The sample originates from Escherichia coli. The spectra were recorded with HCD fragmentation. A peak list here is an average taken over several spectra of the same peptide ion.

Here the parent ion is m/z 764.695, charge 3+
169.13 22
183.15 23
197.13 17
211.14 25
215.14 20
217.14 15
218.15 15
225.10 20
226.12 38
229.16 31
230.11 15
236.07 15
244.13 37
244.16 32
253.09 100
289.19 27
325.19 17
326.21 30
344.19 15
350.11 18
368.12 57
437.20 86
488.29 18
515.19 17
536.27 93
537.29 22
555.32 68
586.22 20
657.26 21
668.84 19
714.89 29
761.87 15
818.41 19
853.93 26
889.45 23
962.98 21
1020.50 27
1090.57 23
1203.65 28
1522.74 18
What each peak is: 218.15 = y2 +AK | 289.19 = y3 +A | 668.84 = y12^2 | 1522.74 = y14 +AD | 761.87 = y14^2 | 818.41 = y15^2 +I | 853.93 = y16^2 +A | 889.45 = y17^2 +A | 962.98 = y18^2 +F | 1020.50 = y19^2 +D | 253.09 = b2 +DH | 368.12 = b3 +D | 515.19 = b4 +F | 586.22 = b5 +A | 657.26 = b6 +A | 350.11 = b3-H2O | 225.10 = a2
Likeliest peptide: DHDFAAIADFDMVRNAVDAAK
Confidence: probable
Modified residues: none
Elemental formula: C99H150N28O33S
Calculated mass: 2291.0641 Da
Backbone bonds with an ion: 9 of 20
Source protein: Purine nucleoside phosphorylase DeoD-type (deoD, P0ABP8)
Protein's organism: Escherichia coli